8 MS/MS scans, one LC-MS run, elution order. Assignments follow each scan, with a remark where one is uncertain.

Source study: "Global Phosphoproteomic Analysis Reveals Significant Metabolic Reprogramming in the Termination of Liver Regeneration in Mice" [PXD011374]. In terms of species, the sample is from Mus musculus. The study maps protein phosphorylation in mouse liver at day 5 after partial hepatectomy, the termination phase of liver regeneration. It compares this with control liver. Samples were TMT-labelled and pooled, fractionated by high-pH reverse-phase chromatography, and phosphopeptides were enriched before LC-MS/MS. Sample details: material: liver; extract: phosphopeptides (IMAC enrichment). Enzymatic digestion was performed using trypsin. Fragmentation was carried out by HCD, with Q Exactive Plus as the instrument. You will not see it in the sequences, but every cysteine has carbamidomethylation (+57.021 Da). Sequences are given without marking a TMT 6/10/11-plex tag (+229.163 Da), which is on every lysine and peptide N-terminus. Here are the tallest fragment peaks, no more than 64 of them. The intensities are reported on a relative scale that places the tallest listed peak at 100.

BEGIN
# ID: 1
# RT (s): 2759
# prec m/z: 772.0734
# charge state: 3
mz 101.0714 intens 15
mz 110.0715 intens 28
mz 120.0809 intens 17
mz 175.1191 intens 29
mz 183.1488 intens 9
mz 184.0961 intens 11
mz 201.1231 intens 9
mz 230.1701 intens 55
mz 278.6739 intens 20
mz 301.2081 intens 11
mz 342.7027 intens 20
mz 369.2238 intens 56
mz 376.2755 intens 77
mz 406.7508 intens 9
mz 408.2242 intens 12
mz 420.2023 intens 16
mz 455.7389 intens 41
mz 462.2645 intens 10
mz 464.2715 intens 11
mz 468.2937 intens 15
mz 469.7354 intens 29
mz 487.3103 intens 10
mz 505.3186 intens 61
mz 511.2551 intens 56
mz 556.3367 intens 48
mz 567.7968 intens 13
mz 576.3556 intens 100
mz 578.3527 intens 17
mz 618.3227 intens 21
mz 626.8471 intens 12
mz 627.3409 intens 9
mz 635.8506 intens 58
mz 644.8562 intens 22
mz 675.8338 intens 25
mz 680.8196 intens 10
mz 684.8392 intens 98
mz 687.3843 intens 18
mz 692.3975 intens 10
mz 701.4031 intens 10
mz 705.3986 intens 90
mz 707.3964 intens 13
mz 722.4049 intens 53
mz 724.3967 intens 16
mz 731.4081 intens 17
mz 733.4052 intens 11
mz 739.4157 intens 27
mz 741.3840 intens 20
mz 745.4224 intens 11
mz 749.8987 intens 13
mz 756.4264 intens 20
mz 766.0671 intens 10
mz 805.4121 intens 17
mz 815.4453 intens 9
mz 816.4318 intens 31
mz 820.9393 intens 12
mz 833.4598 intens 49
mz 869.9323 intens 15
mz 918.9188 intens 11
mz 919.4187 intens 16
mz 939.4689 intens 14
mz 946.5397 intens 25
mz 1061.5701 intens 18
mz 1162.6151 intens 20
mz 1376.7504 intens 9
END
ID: RST[+79.9663]QGVTLTDLQEAEK (weak, 50%); RS[+79.9663]TQGVTLTDLQEAEK (weak, 45%)
The doubt is over which residue is modified.
Precursor neutral mass: 2313.198 Da
Explained peaks, taking the likeliest candidate: 376.2755 -> y1 | 505.3186 -> y2 | 576.3556 -> y3 | 705.3986 -> y4 | 833.4598 -> y5 | 946.5397 -> y6 | 1061.5701 -> y7 | 1162.6151 -> y8 | 1376.7504 -> y10 | 420.2023 -> b5^2 | 469.7354 -> b6^2 | 684.8392 -> b10^2 | 741.3840 -> b11^2 | 805.4121 -> b12^2 | 869.9323 -> b13^2 | 487.3103 -> y2-18 | 687.3843 -> y4-18 | 815.4453 -> y5-18 | 816.4318 -> y5-17 | 408.2242 -> y5-18^2 | 556.3367 -> b3-98 | 278.6739 -> b3-98^2 | 342.7027 -> b4-98^2 | 511.2551 -> b7-18^2 | 567.7968 -> b8-18^2 | 618.3227 -> b9-18^2 | 635.8506 -> b10-98^2 | 675.8338 -> b10-18^2 | 692.3975 -> b11-98^2 | 756.4264 -> b12-98^2 | 820.9393 -> b13-98^2 | 739.4157 -> parent-98^3 | 766.0671 -> parent-18^3 | 201.1231 -> int. VT | 101.0714 -> imm(Q) | 230.1701 -> whole tag

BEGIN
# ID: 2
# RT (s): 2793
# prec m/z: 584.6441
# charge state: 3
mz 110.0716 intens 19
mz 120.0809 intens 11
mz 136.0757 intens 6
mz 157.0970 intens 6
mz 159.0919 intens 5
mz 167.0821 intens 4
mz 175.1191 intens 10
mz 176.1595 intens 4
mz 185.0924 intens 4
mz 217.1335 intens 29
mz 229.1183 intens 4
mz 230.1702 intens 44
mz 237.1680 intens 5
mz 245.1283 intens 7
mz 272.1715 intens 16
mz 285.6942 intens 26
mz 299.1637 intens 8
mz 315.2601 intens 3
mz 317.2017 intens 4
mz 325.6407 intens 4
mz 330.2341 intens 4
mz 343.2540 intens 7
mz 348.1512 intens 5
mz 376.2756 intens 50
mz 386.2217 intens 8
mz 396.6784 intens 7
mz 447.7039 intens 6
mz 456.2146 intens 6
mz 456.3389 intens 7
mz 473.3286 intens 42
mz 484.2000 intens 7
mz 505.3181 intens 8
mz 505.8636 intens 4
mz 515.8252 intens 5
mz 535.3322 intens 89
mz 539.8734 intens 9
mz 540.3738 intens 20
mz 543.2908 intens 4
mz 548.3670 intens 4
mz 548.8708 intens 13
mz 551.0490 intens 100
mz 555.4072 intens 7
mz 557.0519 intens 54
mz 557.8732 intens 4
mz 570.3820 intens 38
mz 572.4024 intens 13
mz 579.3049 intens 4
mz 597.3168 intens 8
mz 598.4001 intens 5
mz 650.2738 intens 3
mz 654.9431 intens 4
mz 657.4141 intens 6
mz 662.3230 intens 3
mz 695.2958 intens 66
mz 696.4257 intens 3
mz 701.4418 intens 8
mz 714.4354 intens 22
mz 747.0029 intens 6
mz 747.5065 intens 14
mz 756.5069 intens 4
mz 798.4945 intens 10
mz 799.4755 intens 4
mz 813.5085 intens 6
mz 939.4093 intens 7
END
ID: SS[+79.9663]PNPFVGSPPK (very strong, 98%)
Precursor mass error: +2.5 ppm
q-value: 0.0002
Organism: Mus musculus
Precursor neutral mass: 1750.910 Da
Explained peaks: 376.2756 -> y1 | 473.3286 -> y2 | 237.1680 -> y2^2 | 570.3820 -> y3 | 285.6942 -> y3^2 | 657.4141 -> y4 | 714.4354 -> y5 | 813.5085 -> y6 | 317.2017 -> b1 | 484.2000 -> b2 | 695.2958 -> b4 | 939.4093 -> b6 | 696.4257 -> y5-18 | 386.2217 -> b2-98 | 597.3168 -> b4-98 | 120.0809 -> imm(F) | 230.1702 -> whole tag

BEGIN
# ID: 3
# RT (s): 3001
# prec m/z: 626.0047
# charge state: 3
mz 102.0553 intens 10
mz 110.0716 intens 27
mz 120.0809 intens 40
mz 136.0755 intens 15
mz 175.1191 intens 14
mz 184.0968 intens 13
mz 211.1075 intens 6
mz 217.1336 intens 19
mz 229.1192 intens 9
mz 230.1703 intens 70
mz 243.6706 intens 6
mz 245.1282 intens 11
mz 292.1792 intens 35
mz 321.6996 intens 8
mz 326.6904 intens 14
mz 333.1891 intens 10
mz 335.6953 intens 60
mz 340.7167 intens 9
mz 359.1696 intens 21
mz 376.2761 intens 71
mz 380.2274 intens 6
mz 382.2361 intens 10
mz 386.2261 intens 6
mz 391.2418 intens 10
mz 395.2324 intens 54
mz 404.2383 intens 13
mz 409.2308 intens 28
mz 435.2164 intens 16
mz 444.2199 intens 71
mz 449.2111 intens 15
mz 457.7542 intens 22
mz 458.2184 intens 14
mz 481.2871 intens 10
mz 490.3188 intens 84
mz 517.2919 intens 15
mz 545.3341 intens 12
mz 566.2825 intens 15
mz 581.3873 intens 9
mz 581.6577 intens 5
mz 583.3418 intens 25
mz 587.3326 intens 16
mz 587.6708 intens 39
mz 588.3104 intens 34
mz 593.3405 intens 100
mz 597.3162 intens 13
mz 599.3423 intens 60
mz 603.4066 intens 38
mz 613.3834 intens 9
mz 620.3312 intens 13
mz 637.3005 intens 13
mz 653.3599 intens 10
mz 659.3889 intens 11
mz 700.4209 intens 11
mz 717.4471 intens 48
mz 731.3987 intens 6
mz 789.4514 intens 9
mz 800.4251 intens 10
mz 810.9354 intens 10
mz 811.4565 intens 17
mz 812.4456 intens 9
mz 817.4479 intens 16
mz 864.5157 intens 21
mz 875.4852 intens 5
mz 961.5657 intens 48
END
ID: RQS[+79.9663]SFPFNLNK (strong, 85%); RQSS[+79.9663]FPFNLNK (very weak, 5%)
The doubt is over which residue is modified.
Precursor mass error: +6.0 ppm
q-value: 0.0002
Organism: Mus musculus
Precursor neutral mass: 1874.992 Da
Explained peaks, taking the likeliest candidate: 376.2761 -> y1 | 490.3188 -> y2 | 603.4066 -> y3 | 717.4471 -> y4 | 864.5157 -> y5 | 961.5657 -> y6 | 481.2871 -> y6^2 | 458.2184 -> b5^2 | 637.3005 -> b8^2 | 700.4209 -> y4-17 | 292.1792 -> b3-98^2 | 335.6953 -> b4-98^2 | 817.4479 -> b5-98 | 409.2308 -> b5-98^2 | 449.2111 -> b5-18^2 | 457.7542 -> b6-98^2 | 588.3104 -> b8-98^2 | 593.3405 -> parent-98^3 | 620.3312 -> parent-17^3 | 217.1336 -> int. FP-28 | 245.1282 -> int. FP | 359.1696 -> int. PFN | 120.0809 -> imm(F) | 230.1703 -> whole tag

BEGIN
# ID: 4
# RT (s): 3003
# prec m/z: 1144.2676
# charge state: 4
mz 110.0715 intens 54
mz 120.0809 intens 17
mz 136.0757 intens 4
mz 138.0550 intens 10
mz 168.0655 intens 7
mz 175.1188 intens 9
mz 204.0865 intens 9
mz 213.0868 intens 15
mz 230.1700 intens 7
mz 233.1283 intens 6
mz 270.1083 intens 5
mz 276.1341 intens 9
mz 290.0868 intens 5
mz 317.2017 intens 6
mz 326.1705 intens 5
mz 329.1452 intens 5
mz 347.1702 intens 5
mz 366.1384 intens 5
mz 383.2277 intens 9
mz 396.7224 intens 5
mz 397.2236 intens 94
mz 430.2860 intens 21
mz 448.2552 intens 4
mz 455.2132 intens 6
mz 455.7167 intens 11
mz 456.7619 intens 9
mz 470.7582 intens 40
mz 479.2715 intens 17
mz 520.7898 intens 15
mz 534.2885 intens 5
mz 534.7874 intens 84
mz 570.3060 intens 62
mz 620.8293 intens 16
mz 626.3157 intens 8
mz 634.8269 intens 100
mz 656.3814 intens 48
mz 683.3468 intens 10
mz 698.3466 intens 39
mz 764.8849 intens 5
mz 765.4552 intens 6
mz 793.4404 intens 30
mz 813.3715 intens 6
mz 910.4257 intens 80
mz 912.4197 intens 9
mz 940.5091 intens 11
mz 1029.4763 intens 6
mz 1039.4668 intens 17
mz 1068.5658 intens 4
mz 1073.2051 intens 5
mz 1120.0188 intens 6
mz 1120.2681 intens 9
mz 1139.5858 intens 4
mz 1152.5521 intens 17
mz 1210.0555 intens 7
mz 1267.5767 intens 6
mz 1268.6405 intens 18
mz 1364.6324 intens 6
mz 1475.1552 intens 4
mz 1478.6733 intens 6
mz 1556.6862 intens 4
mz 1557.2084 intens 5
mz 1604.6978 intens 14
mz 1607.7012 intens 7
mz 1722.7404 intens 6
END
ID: SLPEHFQAEPYGLEDDTRS[+79.9663]LAADDEGGPDLEPDYSTATR (moderate, 65%); SLPEHFQAEPYGLEDDT[+79.9663]RSLAADDEGGPDLEPDYSTATR (very weak, 30%)
The doubt is over which residue is modified.
Organism: Mus musculus
Precursor neutral mass: 4573.041 Da
Explained peaks, taking the likeliest candidate: 175.1188 -> y1 | 448.2552 -> y4 | 698.3466 -> y6 | 813.3715 -> y7 | 910.4257 -> y8 | 455.7167 -> y8^2 | 1039.4668 -> y9 | 1152.5521 -> y10 | 1267.5767 -> y11 | 1364.6324 -> y12 | 1478.6733 -> y14 | 1722.7404 -> y16 | 317.2017 -> b1 | 430.2860 -> b2 | 656.3814 -> b4 | 793.4404 -> b5 | 397.2236 -> b5^2 | 940.5091 -> b6 | 470.7582 -> b6^2 | 1068.5658 -> b7 | 534.7874 -> b7^2 | 570.3060 -> b8^2 | 1268.6405 -> b9 | 634.8269 -> b9^2 | 683.3468 -> b10^2 | 764.8849 -> b11^2 | 1029.4763 -> b16^2 | 1210.0555 -> y23-98^2 | 1604.6978 -> y30-98^2 | 626.3157 -> b9-17^2 | 1475.1552 -> b24-18^2 | 213.0868 -> int. PD | 270.1083 -> int. GPD | 276.1341 -> int. FQ | 326.1705 -> int. PDL | 329.1452 -> int. QAE | 347.1702 -> int. FQA | 455.2132 -> int. PDLE | 110.0715 -> imm(H) | 120.0809 -> imm(F) | 136.0757 -> imm(Y) | 230.1700 -> whole tag

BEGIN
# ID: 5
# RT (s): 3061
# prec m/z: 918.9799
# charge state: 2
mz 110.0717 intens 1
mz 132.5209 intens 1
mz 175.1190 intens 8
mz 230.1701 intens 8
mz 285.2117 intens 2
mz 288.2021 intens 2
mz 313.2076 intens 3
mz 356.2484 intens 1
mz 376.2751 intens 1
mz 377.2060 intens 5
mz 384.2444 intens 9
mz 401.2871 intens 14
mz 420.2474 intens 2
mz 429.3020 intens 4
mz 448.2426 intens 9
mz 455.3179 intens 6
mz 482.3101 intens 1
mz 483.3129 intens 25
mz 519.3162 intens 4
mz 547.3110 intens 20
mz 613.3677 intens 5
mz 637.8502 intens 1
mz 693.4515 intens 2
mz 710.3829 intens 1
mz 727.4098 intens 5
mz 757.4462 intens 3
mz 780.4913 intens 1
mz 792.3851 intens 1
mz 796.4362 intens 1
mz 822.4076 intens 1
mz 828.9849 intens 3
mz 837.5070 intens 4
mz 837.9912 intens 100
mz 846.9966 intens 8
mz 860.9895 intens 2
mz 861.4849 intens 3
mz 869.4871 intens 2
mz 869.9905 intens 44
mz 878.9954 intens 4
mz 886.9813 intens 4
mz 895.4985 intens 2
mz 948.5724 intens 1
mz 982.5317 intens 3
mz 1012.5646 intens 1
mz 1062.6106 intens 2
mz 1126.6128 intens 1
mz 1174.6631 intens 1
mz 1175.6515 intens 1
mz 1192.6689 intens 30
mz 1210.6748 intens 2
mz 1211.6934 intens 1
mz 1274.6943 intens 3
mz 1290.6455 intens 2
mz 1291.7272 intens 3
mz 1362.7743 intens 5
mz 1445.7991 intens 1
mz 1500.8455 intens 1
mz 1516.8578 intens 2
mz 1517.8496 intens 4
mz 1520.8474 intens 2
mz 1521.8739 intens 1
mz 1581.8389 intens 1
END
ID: M[+15.9949]AVPISVS[+79.9663]NPDLLR (strong, 95%)
Precursor mass error: +1.8 ppm
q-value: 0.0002
Organism: Mus musculus
Precursor neutral mass: 1835.945 Da
Explained peaks: 175.1190 -> y1 | 288.2021 -> y2 | 401.2871 -> y3 | 613.3677 -> y5 | 727.4098 -> y6 | 1290.6455 -> y11 | 377.2060 -> b1 | 448.2426 -> b2 | 547.3110 -> b3 | 757.4462 -> b5 | 710.3829 -> y6-17 | 796.4362 -> y7-98 | 895.4985 -> y8-98 | 982.5317 -> y9-98 | 1192.6689 -> y11-98 | 1291.7272 -> y12-98 | 1362.7743 -> y13-98 | 384.2444 -> b2-64 | 483.3129 -> b3-64 | 693.4515 -> b5-64 | 1012.5646 -> b8-98 | 1126.6128 -> b9-98 | 420.2474 -> a2 | 519.3162 -> a3 | 869.9905 -> parent-98^2 | 886.9813 -> parent-64^2 | 230.1701 -> whole tag

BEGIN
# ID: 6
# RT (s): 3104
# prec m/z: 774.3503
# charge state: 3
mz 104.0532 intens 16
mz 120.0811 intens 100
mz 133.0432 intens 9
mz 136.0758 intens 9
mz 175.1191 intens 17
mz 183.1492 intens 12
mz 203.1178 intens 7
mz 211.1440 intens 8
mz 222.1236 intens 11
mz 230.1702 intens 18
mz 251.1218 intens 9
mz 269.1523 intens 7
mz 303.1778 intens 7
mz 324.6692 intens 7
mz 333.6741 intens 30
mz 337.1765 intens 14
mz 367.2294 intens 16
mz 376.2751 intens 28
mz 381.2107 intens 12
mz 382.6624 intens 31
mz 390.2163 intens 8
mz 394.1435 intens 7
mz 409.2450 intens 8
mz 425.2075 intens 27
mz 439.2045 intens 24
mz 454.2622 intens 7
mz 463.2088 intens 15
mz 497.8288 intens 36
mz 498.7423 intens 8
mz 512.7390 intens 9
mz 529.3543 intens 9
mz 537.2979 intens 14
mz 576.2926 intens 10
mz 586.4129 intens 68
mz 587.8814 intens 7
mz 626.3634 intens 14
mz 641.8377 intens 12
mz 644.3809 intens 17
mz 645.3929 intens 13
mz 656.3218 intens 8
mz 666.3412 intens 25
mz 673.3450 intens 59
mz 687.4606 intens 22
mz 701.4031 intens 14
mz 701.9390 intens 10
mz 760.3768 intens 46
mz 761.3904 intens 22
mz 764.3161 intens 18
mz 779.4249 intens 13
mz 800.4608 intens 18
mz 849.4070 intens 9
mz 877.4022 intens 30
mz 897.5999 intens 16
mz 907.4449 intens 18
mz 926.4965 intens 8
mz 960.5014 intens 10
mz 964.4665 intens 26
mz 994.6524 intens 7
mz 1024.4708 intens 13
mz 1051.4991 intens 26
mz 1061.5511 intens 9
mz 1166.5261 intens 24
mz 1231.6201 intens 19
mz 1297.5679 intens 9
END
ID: HST[+79.9663]ELFMDSGFSPLCQR (moderate, 80%); HS[+79.9663]TELFMDSGFSPLCQR (very weak, 15%)
The doubt is over which residue is modified.
Organism: Mus musculus
Precursor neutral mass: 2320.029 Da
Explained peaks, taking the likeliest candidate: 175.1191 -> y1 | 303.1778 -> y2 | 463.2088 -> y3 | 576.2926 -> y4 | 673.3450 -> y5 | 337.1765 -> y5^2 | 760.3768 -> y6 | 907.4449 -> y7 | 964.4665 -> y8 | 1051.4991 -> y9 | 1166.5261 -> y10 | 1297.5679 -> y11 | 367.2294 -> b1 | 454.2622 -> b2 | 764.3161 -> b4 | 382.6624 -> b4^2 | 877.4022 -> b5 | 439.2045 -> b5^2 | 1024.4708 -> b6 | 512.7390 -> b6^2 | 656.3218 -> y5-17 | 537.2979 -> b3-98 | 269.1523 -> b3-98^2 | 666.3412 -> b4-98 | 333.6741 -> b4-98^2 | 779.4249 -> b5-98 | 390.2163 -> b5-98^2 | 926.4965 -> b6-98 | 849.4070 -> a5 | 183.1492 -> int. PL-28 | 211.1440 -> int. PL | 394.1435 -> int. FMD | 104.0532 -> imm(M) | 120.0811 -> imm(F) | 133.0432 -> imm(C(cam)) | 230.1702 -> whole tag

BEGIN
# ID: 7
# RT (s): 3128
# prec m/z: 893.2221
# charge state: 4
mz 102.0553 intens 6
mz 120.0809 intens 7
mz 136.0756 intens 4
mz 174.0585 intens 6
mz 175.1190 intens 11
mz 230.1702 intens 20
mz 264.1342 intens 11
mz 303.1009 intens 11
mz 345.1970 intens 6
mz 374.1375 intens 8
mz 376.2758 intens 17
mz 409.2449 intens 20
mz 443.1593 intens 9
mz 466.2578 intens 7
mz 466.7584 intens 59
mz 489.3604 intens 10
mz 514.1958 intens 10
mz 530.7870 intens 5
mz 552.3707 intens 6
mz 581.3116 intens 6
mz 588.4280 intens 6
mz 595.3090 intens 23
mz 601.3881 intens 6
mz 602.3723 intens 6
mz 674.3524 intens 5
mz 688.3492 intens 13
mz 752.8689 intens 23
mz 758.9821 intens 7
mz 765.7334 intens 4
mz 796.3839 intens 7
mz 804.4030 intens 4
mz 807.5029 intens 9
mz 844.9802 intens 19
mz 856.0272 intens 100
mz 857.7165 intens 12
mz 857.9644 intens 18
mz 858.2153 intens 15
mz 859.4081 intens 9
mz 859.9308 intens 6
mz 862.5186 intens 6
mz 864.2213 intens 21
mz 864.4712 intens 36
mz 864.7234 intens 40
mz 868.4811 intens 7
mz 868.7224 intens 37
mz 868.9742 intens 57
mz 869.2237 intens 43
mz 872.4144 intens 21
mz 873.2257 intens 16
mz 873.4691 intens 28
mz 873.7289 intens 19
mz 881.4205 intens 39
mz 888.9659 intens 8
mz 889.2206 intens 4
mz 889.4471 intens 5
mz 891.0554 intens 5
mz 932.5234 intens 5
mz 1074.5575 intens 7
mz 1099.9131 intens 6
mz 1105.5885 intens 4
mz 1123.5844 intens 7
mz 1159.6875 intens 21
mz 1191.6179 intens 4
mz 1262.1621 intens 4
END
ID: DKDDQEWESTS[+79.9663]PPKPTVFISGVIAR (strong, 90%); DKDDQEWEST[+79.9663]SPPKPTVFISGVIAR (very weak, 5%)
The doubt is over which residue is modified.
Precursor mass error: +4.8 ppm
Organism: Mus musculus
Precursor neutral mass: 3568.859 Da
Explained peaks, taking the likeliest candidate: 175.1190 -> y1 | 862.5186 -> y8 | 1159.6875 -> y11 | 758.9821 -> y12^2 | 807.5029 -> y13^2 | 856.0272 -> y14^2 | 345.1970 -> b1 | 409.2449 -> b3^2 | 466.7584 -> b4^2 | 530.7870 -> b5^2 | 595.3090 -> b6^2 | 688.3492 -> b7^2 | 752.8689 -> b8^2 | 796.3839 -> b9^2 | 804.4030 -> b14^3 | 881.4205 -> b11-98^2 | 868.7224 -> parent-98^4 | 888.9659 -> parent-17^4 | 552.3707 -> int. PPK | 102.0553 -> imm(E) | 120.0809 -> imm(F) | 230.1702 -> whole tag | 868.9742 -> parent-98^4 13C | 869.2237 -> parent-98^4 13C2 | 889.2206 -> parent-17^4 13C

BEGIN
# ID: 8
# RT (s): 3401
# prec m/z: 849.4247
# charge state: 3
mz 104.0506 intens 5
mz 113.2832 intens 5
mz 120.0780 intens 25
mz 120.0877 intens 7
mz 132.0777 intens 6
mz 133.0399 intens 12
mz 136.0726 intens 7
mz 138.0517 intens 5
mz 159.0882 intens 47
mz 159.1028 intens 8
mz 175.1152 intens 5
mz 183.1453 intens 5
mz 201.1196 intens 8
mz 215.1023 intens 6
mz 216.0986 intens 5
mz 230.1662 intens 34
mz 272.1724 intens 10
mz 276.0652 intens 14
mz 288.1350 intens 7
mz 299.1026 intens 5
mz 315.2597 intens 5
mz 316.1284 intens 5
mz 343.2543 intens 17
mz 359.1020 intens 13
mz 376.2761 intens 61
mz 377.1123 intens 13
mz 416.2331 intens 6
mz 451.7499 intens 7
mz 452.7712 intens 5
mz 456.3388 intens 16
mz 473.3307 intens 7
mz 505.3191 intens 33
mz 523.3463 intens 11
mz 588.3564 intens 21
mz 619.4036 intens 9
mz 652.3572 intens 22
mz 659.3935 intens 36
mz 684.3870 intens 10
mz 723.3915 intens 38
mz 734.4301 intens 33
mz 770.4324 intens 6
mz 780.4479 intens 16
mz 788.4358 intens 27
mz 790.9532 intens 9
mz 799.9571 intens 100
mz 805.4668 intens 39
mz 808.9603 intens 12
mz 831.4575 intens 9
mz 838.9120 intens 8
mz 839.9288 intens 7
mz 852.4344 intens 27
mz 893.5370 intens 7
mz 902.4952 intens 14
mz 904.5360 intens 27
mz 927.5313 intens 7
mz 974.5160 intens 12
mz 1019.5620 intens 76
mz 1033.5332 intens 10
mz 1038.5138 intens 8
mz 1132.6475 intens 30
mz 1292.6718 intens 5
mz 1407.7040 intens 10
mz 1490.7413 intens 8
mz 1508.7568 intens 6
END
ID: LIYDAVDICDTWEAM[+15.9949]EK (very strong, 99%)
Precursor mass error: +1.4 ppm
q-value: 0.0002
Organism: Mus musculus
Precursor neutral mass: 2545.252 Da
Explained peaks: 376.2761 -> y1 | 505.3191 -> y2 | 652.3572 -> y3 | 723.3915 -> y4 | 852.4344 -> y5 | 1038.5138 -> y6 | 343.2543 -> b1 | 456.3388 -> b2 | 619.4036 -> b3 | 734.4301 -> b4 | 805.4668 -> b5 | 904.5360 -> b6 | 1019.5620 -> b7 | 1132.6475 -> b8 | 1292.6718 -> b9 | 1407.7040 -> b10 | 1508.7568 -> b11 | 588.3564 -> y3-64 | 659.3935 -> y4-64 | 788.4358 -> y5-64 | 974.5160 -> y6-64 | 1490.7413 -> b11-18 | 315.2597 -> a1 | 215.1023 -> int. VD | 276.0652 -> int. CD | 288.1350 -> int. TW | 316.1284 -> int. WE | 359.1020 -> int. CDT-18 | 377.1123 -> int. CDT